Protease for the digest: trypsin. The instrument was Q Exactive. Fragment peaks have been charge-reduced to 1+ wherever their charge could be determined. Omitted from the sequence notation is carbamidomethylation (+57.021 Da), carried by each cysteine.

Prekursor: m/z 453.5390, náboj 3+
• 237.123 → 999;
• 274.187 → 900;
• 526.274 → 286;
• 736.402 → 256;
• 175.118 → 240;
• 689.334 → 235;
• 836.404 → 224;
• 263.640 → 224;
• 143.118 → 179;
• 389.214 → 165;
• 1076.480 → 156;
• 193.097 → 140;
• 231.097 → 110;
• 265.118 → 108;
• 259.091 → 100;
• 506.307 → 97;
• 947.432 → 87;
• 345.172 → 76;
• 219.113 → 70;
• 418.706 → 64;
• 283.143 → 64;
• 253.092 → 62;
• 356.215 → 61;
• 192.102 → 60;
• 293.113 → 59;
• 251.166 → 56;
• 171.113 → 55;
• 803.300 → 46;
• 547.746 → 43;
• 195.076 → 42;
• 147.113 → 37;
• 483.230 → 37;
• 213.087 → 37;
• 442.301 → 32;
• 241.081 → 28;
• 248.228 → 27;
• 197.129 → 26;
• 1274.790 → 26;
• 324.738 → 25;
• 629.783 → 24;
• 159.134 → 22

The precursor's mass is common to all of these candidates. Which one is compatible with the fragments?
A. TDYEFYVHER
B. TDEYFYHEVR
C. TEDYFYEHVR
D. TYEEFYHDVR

D, i.e. TYEEFYHDVR.

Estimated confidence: 0.99
Fragment annotation: a2 (237.12); y2 (274.19); y4 (526.27); y1 (175.12); y5 (689.33); y6 (836.40); y4²⁺ (263.64); y3 (389.21); y8-H2O (1076.48); EE-CO internal (231.10); b2 (265.12); EE internal (259.09); y7-H2O (947.43); y5²⁺ (345.17); y6²⁺ (418.71); HD internal (253.09); YE internal (293.11); y8²⁺ (547.75); y7²⁺ (483.23); EE-H2O internal (241.08)